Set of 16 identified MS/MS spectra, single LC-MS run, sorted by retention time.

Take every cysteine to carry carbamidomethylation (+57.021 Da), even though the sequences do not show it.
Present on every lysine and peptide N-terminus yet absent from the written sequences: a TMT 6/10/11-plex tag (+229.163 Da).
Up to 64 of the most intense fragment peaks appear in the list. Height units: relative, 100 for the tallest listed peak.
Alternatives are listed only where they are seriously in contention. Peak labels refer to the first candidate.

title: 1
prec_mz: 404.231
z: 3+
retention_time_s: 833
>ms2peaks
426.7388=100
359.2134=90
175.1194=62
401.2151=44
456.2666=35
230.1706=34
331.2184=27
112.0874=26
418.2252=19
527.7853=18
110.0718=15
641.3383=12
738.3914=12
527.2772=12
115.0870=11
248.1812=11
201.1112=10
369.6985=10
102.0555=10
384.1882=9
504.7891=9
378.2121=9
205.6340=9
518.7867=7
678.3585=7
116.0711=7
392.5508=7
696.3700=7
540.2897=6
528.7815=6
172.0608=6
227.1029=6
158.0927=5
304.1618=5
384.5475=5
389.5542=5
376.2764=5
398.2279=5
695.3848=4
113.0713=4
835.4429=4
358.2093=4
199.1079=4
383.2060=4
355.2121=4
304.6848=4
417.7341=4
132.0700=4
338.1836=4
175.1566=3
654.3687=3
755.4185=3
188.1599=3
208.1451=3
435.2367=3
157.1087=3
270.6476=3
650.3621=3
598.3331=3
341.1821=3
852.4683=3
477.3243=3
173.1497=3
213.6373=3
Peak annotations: y1 +R (175.1194), y2 +E (304.1618), y3 +P (401.2151), y3++ (201.1112), y6 +PTR (755.4185), y6++ (378.2121), y7 +P (852.4683), y7++ (426.7388), b1 +E (359.2134), b2 +P (456.2666), b4 +PT (654.3687), b7++ +RPE (518.7867), y1-H2O (157.1087), y1-NH3 (158.0927), y3-H2O (383.2060), y3-NH3 (384.1882), y4-NH3 (540.2897), y4-NH3++ (270.6476), y5-NH3 (641.3383), y6-NH3 (738.3914), y6-NH3++ (369.6985), y7-NH3 (835.4429), y7-H2O++ (417.7341), y7-NH3++ (418.2252), a1 (331.2184), p-H2O+++ (398.2279), internal-PT (199.1079), internal-PE (227.1029), internal-PTR (355.2121), internal-PPTRPE (678.3585), E immonium (102.0555), R-NH3 immonium (112.0874), tag ion (230.1706)
Top hit: EPPTRPER
Match probability: 99%
Molecular formula: C49[13C]4H88N15[15N]O16
Theoretical neutral mass: 1209.6669 Da
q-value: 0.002
Residues the ladder does not order: P3-T4

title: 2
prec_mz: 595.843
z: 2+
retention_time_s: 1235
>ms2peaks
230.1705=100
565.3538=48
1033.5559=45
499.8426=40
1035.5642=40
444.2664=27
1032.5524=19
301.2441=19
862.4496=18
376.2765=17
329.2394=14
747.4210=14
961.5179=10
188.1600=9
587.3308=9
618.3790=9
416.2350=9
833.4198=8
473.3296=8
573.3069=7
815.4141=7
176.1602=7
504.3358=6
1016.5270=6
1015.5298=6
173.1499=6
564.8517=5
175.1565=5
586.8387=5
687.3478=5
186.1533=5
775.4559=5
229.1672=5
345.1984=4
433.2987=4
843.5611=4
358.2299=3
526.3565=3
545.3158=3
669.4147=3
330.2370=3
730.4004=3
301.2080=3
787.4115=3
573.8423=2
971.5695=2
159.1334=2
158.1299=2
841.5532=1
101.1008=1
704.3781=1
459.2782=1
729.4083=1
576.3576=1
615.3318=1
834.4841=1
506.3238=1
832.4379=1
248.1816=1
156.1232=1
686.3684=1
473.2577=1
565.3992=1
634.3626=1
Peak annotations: y1 +K (376.2765), y3 +AE (576.3576), y6 +GAA (775.4559), b1 +A (301.2080), b2 +D (416.2350), b3 +G (473.2577), b5 +AA (615.3318), b6 +A (686.3684), b7 +E (815.4141), a7 (787.4115), p-H2O++ (586.8387), p-NH3++ (587.3308), tag ion (230.1705)
Top hit: ADGAAAEK
Match probability: 90%
Molecular formula: C45[13C]8H89N11[15N]2O17
Theoretical neutral mass: 1189.6708 Da
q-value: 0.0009
Residues the ladder does not order: none

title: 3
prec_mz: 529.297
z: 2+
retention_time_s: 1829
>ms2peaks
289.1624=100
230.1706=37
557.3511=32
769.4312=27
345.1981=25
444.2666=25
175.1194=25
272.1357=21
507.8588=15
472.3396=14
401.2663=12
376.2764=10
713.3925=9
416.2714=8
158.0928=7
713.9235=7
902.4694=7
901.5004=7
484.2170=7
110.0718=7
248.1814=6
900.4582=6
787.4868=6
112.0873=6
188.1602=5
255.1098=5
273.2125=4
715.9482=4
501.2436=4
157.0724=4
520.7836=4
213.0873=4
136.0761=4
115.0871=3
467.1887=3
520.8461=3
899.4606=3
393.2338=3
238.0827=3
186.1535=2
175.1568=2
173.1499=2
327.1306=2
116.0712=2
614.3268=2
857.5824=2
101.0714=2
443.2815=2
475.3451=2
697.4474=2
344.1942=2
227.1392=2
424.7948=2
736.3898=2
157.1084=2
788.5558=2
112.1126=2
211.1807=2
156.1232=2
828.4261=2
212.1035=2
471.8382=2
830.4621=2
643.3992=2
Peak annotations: y1 +R (175.1194), y2 +N (289.1624), y4 +PD (501.2436), y5 +L (614.3268), y6 +V (713.3925), b1 +D (345.1981), b2 +V (444.2666), b3 +L (557.3511), b5 +PD (769.4312), y1-H2O (157.1084), y1-NH3 (158.0928), y2-NH3 (272.1357), y4-NH3 (484.2170), a2 (416.2714), p-NH3++ (520.7836), internal-PD (213.0873), internal-PDN (327.1306), R-NH3 immonium (112.0873), tag ion (230.1706)
Top hit: DVLPDNR
Match probability: 95%
Molecular formula: C42[13C]4H77N12[15N]O15
Theoretical neutral mass: 1056.5767 Da
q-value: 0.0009
Residues the ladder does not order: P4-D5

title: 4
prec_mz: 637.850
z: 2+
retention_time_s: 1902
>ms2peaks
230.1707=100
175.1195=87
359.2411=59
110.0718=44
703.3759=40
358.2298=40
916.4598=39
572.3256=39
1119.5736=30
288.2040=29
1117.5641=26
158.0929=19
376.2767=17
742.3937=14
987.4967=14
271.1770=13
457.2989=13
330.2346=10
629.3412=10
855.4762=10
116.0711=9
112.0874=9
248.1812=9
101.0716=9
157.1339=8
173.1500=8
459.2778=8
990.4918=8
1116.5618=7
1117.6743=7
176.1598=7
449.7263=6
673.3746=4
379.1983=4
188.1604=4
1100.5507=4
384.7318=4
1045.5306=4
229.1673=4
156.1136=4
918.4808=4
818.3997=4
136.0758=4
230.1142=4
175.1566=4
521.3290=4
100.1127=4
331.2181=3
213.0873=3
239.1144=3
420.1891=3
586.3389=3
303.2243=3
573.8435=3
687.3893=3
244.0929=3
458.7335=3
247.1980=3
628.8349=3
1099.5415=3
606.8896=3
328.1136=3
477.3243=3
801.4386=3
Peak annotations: y1 +R (175.1195), y2 +L (288.2040), y3 +A (359.2411), y6 +TQD (703.3759), y7 +D (818.3997), b1 +Q (358.2298), b2 +V (457.2989), b3 +D (572.3256), b4 +T (673.3746), b5 +Q (801.4386), b6 +D (916.4598), b7 +A (987.4967), y1-NH3 (158.0929), y2-NH3 (271.1770), a1 (330.2346), p-NH3++ (629.3412), internal-TQ (230.1142), internal-QD (244.0929), Q immonium (101.0716), R-NH3 immonium (112.0874), tag ion (230.1707)
Top hit: QVDTQDALR
Match probability: 99%
Molecular formula: C50[13C]4H92N15[15N]O19
Theoretical neutral mass: 1273.6829 Da
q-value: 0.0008
Residues the ladder does not order: none

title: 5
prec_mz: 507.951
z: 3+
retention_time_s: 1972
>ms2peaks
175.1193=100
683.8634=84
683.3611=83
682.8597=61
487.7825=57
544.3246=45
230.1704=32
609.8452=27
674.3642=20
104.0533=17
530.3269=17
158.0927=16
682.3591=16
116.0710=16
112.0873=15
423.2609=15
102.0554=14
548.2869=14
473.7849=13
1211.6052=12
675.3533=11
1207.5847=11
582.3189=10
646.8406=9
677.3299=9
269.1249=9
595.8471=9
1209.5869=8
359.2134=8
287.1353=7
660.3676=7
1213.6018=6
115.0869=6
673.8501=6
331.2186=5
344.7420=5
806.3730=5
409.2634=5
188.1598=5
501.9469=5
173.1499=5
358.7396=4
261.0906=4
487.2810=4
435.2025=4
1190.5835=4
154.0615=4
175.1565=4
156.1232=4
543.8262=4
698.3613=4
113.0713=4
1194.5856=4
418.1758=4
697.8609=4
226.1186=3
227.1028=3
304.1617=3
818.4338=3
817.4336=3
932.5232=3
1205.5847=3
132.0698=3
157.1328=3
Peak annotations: y1 +R (175.1193), y2 +E (304.1617), y3 +M (435.2025), y4 +L (548.2869), y5 +E (677.3299), y6 +E (806.3730), y7++ +K (582.3189), b1 +E (359.2134), b2++ +K (358.7396), b3++ +E (423.2609), b4++ +E (487.7825), b5++ +L (544.3246), b6++ +M (609.8452), b7++ +E (674.3642), y1-NH3 (158.0927), y2-NH3 (287.1353), y3-NH3 (418.1758), a1 (331.2186), p-H2O+++ (501.9469), internal-ME (261.0906), E immonium (102.0554), M immonium (104.0533), R-NH3 immonium (112.0873), tag ion (230.1704)
Top hit: EKEELMER
Match probability: 99%
Molecular formula: C59[13C]8H114N14[15N]2O21S
Theoretical neutral mass: 1520.8274 Da
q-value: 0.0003
Residues the ladder does not order: none

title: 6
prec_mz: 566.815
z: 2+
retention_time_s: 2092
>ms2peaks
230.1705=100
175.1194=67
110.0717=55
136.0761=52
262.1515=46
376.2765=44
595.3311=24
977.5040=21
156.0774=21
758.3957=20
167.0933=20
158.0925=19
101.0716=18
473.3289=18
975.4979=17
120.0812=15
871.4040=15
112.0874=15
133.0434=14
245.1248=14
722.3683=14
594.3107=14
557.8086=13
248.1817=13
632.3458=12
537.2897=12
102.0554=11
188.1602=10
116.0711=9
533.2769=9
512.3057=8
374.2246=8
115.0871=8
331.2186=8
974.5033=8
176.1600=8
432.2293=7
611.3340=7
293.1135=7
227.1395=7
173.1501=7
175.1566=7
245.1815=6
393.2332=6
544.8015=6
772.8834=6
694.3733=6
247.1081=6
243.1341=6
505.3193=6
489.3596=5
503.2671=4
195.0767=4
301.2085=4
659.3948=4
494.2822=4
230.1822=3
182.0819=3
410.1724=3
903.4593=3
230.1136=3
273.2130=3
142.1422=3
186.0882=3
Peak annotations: y1 +R (175.1194), y2 +S (262.1515), b1 +T (331.2186), b2 +Y (494.2822), b3 +T (595.3311), b4 +Y (758.3957), y1-NH3 (158.0925), y2-NH3 (245.1248), p-H2O++ (557.8086), R-NH3 immonium (112.0874), Y immonium (136.0761), tag ion (230.1705)
Top hit: TYTYISR
Match probability: 98%
Molecular formula: C49[13C]4H82N11[15N]O15
Theoretical neutral mass: 1131.6127 Da
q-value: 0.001
Residues the ladder does not order: none

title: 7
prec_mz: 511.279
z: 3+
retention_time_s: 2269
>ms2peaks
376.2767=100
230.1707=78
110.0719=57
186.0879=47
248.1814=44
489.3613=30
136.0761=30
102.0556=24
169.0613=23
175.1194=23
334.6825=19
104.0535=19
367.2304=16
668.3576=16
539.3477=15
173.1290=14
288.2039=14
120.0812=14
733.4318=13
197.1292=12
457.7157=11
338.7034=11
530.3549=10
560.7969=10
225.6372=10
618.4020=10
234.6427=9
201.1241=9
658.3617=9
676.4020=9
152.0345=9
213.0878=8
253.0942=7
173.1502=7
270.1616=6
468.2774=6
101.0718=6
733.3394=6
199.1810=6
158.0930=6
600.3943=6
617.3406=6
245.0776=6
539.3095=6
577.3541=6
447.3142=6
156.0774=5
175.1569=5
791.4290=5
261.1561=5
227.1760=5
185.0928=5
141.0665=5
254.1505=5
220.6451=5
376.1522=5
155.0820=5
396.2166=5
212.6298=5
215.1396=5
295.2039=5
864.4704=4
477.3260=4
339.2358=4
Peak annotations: y1 +K (376.2767), y2 +L (489.3613), y3 +E (618.4020), y4 +D (733.4318), y5 +M (864.4704), b1 +H (367.2304), b2 +T (468.2774), b2++ (234.6427), b3 +A (539.3095), b3++ (270.1616), b4 +E (668.3576), b4++ (334.6825), b6++ +MD (457.7157), y3-H2O (600.3943), b2-H2O++ (225.6372), b3-H2O++ (261.1561), a1 (339.2358), E immonium (102.0556), M immonium (104.0535), H immonium (110.0719), tag ion (230.1707)
Top hit: HTAEMDELK
Match probability: 99%
Molecular formula: C60[13C]8H112N14[15N]2O21S
Theoretical neutral mass: 1530.8118 Da
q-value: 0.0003
Residues the ladder does not order: none

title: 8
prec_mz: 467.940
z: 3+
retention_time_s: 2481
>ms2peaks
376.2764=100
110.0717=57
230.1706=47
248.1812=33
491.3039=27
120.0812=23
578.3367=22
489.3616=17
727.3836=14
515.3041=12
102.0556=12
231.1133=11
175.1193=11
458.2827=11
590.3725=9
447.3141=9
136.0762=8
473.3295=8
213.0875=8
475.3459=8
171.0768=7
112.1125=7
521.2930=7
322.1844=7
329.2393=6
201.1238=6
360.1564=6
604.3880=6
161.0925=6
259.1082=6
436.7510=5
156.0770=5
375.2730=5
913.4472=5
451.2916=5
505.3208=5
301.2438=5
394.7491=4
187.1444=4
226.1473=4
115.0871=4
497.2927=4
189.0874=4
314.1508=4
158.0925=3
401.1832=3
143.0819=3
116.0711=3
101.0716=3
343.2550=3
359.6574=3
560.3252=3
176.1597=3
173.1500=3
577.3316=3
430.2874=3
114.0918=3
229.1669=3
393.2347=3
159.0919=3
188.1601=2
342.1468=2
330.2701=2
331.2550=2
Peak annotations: y1 +K (376.2764), y2 +I (489.3616), y3 +D (604.3880), b1 +V (329.2393), b2 +E (458.2827), b3 +G (515.3041), b5 +PD (727.3836), b7 +AD (913.4472), b3-H2O (497.2927), a1 (301.2438), a2 (430.2874), E immonium (102.0556), tag ion (230.1706)
Top hit: VEGPDADIK
Match probability: 99%
Molecular formula: C56[13C]8H106N12[15N]2O20
Theoretical neutral mass: 1400.7917 Da
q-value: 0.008
Residues the ladder does not order: P4-D5

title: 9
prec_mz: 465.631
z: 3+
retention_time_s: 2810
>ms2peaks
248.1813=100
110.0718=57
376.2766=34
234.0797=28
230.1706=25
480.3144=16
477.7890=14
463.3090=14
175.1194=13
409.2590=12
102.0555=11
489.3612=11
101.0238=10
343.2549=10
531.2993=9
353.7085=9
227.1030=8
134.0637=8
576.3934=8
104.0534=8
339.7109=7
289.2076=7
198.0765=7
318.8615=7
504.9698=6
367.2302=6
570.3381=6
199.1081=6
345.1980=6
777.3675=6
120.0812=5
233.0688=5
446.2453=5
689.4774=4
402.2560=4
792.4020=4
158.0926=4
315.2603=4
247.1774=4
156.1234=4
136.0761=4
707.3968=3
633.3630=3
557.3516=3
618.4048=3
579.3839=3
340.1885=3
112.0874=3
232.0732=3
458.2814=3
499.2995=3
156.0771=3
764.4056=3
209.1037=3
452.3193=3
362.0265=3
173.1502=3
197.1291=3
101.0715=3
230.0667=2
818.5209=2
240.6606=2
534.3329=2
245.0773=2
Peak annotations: y1 +K (376.2766), y2 +S (463.3090), y3 +L (576.3934), y4 +L (689.4774), y5 +E (818.5209), b1 +I (343.2549), b2 +H (480.3144), b2++ (240.6606), b4++ +PE (353.7085), a1 (315.2603), a2 (452.3193), internal-PEL (340.1885), E immonium (102.0555), H immonium (110.0718), tag ion (230.1706)
Top hit: IHPELLSK
Match probability: 99%
Molecular formula: C59[13C]8H113N13[15N]2O16
Theoretical neutral mass: 1393.8699 Da
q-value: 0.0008
Residues the ladder does not order: none

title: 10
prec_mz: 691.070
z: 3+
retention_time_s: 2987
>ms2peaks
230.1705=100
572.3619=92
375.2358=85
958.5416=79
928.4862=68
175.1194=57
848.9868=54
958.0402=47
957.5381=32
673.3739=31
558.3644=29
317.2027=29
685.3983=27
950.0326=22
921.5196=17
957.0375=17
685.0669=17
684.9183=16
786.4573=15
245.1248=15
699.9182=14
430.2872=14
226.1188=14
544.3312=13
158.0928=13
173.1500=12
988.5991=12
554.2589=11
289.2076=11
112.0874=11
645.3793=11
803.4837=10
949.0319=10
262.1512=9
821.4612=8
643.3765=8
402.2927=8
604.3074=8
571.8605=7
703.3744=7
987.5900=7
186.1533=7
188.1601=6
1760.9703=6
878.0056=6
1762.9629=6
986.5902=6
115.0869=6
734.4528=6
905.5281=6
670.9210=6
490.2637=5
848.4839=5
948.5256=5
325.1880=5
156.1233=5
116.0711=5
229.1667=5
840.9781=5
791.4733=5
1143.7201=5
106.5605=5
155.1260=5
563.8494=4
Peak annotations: y1 +R (175.1194), y2 +S (262.1512), y3 +L (375.2358), y4 +D (490.2637), y5 +N (604.3074), y6 +V (703.3744), y8 +PQ (928.4862), y9++ +K (643.3765), y10++ +L (699.9182), y12++ +NE (821.4612), y13++ +I (878.0056), b1 +S (317.2027), b2 +I (430.2872), b3 +N (544.3312), b4 +E (673.3739), b5 +L (786.4573), b6 +K (1143.7201), b6++ (572.3619), b8++ +PQ (684.9183), b9++ +V (734.4528), b10++ +N (791.4733), b11++ +D (848.9868), b12++ +L (905.5281), y1-NH3 (158.0928), y2-NH3 (245.1248), b6-NH3++ (563.8494), a1 (289.2076), a2 (402.2927), a4 (645.3793), p-H2O+++ (685.0669), p-NH3+++ (685.3983), internal-PQ (226.1188), internal-PQV (325.1880), internal-PQVND (554.2589), R-NH3 immonium (112.0874), tag ion (230.1705)
Top hit: SINELKPQVNDLSR
Match probability: 99%
Molecular formula: C84[13C]8H157N23[15N]2O28
Theoretical neutral mass: 2070.1839 Da
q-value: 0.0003
Residues the ladder does not order: P7-Q8

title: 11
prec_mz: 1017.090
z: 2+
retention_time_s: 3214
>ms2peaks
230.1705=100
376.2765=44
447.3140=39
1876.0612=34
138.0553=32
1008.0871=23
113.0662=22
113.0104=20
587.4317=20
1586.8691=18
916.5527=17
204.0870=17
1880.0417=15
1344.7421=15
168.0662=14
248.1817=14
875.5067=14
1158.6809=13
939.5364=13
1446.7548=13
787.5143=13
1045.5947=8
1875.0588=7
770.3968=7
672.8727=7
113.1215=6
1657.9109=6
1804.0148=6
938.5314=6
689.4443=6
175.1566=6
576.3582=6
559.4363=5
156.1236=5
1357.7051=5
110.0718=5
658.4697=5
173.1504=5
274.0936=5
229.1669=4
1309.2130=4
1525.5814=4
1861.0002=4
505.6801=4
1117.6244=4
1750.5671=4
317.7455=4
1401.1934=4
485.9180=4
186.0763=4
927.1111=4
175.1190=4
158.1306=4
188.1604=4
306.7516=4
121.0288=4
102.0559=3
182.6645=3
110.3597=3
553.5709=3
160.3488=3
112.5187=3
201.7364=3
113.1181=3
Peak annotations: y1 +K (376.2765), y2 +A (447.3140), y3 +E (576.3582), y4 +L (689.4443), y6 +GE (875.5067), y8 +EL (1117.6244), y11 +AEE (1446.7548), b1 +K (587.4317), b2 +A (658.4697), b3 +E (787.5143), b4 +E (916.5527), b5 +E (1045.5947), b6 +L (1158.6809), b8 +GE (1344.7421), b8++ (672.8727), b10 +LE (1586.8691), b11 +A (1657.9109), y10-H2O (1357.7051), a1 (559.4363), p-H2O++ (1008.0871), E immonium (102.0559), tag ion (230.1705)
Top hit: KAEEELGELEAK
Match probability: 99%
Molecular formula: C81[13C]12H156N17[15N]3O29
Theoretical neutral mass: 2032.1661 Da
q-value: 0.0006
Residues the ladder does not order: G7-E8

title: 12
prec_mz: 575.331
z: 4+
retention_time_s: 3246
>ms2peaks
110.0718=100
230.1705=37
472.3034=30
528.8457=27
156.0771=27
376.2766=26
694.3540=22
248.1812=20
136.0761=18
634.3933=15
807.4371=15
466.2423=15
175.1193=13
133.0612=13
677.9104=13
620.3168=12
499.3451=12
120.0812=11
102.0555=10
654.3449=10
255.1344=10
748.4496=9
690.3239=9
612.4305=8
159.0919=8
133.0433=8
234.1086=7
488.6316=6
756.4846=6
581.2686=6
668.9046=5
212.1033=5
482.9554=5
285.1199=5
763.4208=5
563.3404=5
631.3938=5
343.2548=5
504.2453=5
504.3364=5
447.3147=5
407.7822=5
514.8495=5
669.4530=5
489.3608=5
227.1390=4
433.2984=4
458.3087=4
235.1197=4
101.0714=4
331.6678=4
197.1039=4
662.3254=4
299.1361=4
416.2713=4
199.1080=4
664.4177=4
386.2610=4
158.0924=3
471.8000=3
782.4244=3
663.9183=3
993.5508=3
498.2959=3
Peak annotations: y1 +R (175.1193), y3 +QY (466.2423), y4 +D (581.2686), y5 +L (694.3540), y6 +I (807.4371), b1 +L (343.2548), b3++ +KN (407.7822), b4++ +E (472.3034), b5++ +I (528.8457), b7++ +PN (634.3933), b8++ +S (677.9104), y1-NH3 (158.0924), b8-H2O++ (668.9046), internal-PN (212.1033), internal-PNS (299.1361), Q immonium (101.0714), E immonium (102.0555), H immonium (110.0718), Y immonium (136.0761), tag ion (230.1705)
Top hit: LKNEIPNSHILDQYR
Match probability: 99%
Molecular formula: C97[13C]8H170N26[15N]2O29
Theoretical neutral mass: 2297.2898 Da
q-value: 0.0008
Residues the ladder does not order: K2-N3, P6-N7, Q13-Y14

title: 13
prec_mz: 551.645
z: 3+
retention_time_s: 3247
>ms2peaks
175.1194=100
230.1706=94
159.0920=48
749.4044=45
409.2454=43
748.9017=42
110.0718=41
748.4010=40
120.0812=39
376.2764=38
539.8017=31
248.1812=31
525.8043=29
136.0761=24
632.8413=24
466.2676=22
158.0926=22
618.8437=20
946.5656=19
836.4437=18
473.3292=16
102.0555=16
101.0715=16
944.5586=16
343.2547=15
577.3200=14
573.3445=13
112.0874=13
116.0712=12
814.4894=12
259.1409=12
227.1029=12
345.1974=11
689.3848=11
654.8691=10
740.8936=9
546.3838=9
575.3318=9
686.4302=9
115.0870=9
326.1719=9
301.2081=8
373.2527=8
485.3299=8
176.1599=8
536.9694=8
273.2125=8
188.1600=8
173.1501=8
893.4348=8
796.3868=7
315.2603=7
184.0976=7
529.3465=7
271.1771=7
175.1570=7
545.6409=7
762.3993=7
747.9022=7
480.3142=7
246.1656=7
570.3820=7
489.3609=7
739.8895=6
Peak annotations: y1 +R (175.1194), y4 +WLT (575.3318), y6 +NF (836.4437), y8++ +KD (654.8691), b1 +D (345.1974), b3++ +KD (409.2454), b4++ +N (466.2676), b5++ +F (539.8017), b6++ +W (632.8413), b7++ +L (689.3848), y1-NH3 (158.0926), y2-NH3 (259.1409), p-H2O+++ (545.6409), R-NH3 immonium (112.0874), F immonium (120.0812), W immonium (159.0920), tag ion (230.1706)
Top hit: DKDNFWLTR
Match probability: 99%
Molecular formula: C70[13C]8H119N17[15N]2O20
Theoretical neutral mass: 1651.9088 Da
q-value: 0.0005
Residues the ladder does not order: K2-D3

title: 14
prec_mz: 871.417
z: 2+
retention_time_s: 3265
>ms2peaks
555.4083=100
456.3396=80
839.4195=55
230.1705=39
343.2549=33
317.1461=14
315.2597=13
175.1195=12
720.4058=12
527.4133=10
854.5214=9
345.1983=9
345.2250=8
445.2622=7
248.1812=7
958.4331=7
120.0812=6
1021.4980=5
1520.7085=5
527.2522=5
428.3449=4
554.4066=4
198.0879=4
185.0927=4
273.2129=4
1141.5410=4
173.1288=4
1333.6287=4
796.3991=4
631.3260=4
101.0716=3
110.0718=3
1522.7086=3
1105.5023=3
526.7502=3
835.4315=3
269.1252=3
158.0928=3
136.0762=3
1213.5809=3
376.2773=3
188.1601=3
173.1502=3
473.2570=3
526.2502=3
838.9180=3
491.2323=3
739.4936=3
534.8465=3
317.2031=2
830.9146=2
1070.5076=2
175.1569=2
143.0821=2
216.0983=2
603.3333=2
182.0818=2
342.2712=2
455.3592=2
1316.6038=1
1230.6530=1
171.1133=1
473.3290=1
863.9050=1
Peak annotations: y1 +R (175.1195), y3 +GL (345.2250), y6 +FVE (720.4058), y7 +D (835.4315), b1 +D (345.1983), b2 +Q (473.2570), b4 +GT (631.3260), y1-NH3 (158.0928), b7-CH4SO (958.4331), b8-CH4SO (1105.5023), a1 (317.2031), a2 (445.2622), a4 (603.3333), p-CH4SO++ (839.4195), Q immonium (101.0716), F immonium (120.0812), tag ion (230.1705)
Top hit: DQGTM(ox)EDFVEGLR
Match probability: 90%
Molecular formula: C70[13C]4H117N18[15N]O27S
Theoretical neutral mass: 1740.8192 Da
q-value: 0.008
Residues the ladder does not order: G3-T4, M5-E6, F8-E10, G11-L12

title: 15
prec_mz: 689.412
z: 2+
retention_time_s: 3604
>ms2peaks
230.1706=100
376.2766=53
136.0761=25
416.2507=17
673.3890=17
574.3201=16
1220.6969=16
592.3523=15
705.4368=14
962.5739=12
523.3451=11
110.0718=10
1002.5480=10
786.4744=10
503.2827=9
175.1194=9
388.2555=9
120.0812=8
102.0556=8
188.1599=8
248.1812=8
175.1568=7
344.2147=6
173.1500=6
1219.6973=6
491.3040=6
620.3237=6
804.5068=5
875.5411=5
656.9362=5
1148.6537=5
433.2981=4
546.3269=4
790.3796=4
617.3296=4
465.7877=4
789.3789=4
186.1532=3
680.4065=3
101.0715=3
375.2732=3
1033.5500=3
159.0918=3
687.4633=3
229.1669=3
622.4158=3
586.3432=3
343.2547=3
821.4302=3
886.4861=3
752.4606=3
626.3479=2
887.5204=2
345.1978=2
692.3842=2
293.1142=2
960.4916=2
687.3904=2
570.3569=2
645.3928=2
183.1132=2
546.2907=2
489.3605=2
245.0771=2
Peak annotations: y1 +K (376.2766), y2 +D (491.3040), y3 +T (592.3523), y4 +I (705.4368), y5 +V (804.5068), y6 +A (875.5411), y7 +S (962.5739), b1 +W (416.2507), b2 +S (503.2827), b3 +A (574.3201), b4 +V (673.3890), b5 +I (786.4744), b6 +T (887.5204), b7 +D (1002.5480), y4-H2O++ (344.2147), a1 (388.2555), a3 (546.3269), a4 (645.3928), p-H2O++ (680.4065), W immonium (159.0918), tag ion (230.1706)
Top hit: WSAVITDK
Match probability: 99%
Molecular formula: C58[13C]8H106N12[15N]2O17
Theoretical neutral mass: 1376.8069 Da
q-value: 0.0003
Residues the ladder does not order: none

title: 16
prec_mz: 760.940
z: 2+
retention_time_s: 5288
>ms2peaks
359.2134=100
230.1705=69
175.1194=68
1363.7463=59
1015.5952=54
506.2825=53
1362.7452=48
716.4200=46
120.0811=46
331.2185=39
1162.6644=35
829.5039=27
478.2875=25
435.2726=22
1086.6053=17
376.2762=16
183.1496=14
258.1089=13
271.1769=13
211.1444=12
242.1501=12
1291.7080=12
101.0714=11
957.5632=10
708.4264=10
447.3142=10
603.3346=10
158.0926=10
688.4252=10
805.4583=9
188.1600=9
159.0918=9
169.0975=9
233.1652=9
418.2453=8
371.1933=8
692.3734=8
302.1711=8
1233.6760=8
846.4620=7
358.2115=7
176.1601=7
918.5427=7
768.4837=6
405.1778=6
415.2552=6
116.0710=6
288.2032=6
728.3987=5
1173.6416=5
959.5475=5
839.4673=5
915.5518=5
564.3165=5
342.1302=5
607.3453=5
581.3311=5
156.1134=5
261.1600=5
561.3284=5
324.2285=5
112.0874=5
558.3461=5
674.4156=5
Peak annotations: y1 +R (175.1194), y2 +I (288.2032), y3 +F (435.2726), y4 +E (564.3165), y5 +Q (692.3734), y6 +I (805.4583), y7 +I (918.5427), y8 +P (1015.5952), y9 +F (1162.6644), b1 +E (359.2134), b2 +F (506.2825), b3 +P (603.3346), b4 +I (716.4200), b5 +I (829.5039), b6 +Q (957.5632), b7 +E (1086.6053), b8 +F (1233.6760), y1-NH3 (158.0926), y2-NH3 (271.1769), y3-NH3 (418.2453), a1 (331.2185), a2 (478.2875), a4 (688.4252), internal-PI-CO (183.1496), internal-PI (211.1444), internal-FI-CO (233.1652), internal-IQ (242.1501), internal-QE (258.1089), internal-FI (261.1600), internal-PII (324.2285), internal-FPI (358.2115), internal-IQE (371.1933), internal-QEF (405.1778), internal-PIIQE (581.3311), internal-PIIQEF (728.3987), Q immonium (101.0714), R-NH3 immonium (112.0874), F immonium (120.0811), tag ion (230.1705)
Top hit: EFPIIQEFIR
Match probability: 99%
Molecular formula: C70[13C]4H114N15[15N]O18
Theoretical neutral mass: 1519.8602 Da
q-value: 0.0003
Residues the ladder does not order: none

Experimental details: organism=Oreochromis niloticus niloticus. Tissue lysis in urea/SDS, reduction, alkylation, trypsin digestion, TMT labelling, pooling, high-pH reversed-phase fractionation, then nanoLC C18 with Q Exactive MS/MS (m/z 350-1300). Sample details: fraction: 5. The proteins underwent trypsin digestion. Instrument: Q Exactive (fragmentation by HCD).